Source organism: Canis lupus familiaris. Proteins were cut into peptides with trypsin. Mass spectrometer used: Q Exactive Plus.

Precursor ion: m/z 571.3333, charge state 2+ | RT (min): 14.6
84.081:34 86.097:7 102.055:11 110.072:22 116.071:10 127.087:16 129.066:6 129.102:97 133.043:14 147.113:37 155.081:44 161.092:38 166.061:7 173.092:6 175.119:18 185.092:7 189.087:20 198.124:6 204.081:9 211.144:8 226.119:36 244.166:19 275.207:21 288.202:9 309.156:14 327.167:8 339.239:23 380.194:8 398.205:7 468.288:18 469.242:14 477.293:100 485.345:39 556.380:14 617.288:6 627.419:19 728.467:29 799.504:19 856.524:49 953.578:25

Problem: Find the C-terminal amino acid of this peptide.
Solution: K (lysine).

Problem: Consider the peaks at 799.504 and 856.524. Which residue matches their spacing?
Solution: Peak-to-peak difference 57.020; matches glycine (G), residue mass 57.021.

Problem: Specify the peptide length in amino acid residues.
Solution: It contains 12 residues.

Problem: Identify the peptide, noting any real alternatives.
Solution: TSPGATAAPIKK (99%)

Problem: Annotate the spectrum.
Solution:
147.113 y1
275.207 y2
485.345 y4
556.380 y5
627.419 y6
728.467 y7
799.504 y8
856.524 y9
953.578 y10
477.293 y10 2+
189.087 b2
129.102 y1-H2O
468.288 y10-H2O 2+
161.092 a2
127.087 int. PG-CO
129.066 int. GA
155.081 int. PG
173.092 int. AT
185.092 int. SP
211.144 int. PI
226.119 int. PGA
327.167 int. PGAT
339.239 int. PIK
398.205 int. PGATA
469.242 int. PGATAA
84.081 K-NH3 immonium
86.097 L/I immonium

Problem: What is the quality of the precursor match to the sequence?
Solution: Theoretical m/z 571.3324; mass error +1.6 ppm.

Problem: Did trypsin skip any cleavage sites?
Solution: Yes, 1; the enzyme did not cut after K11.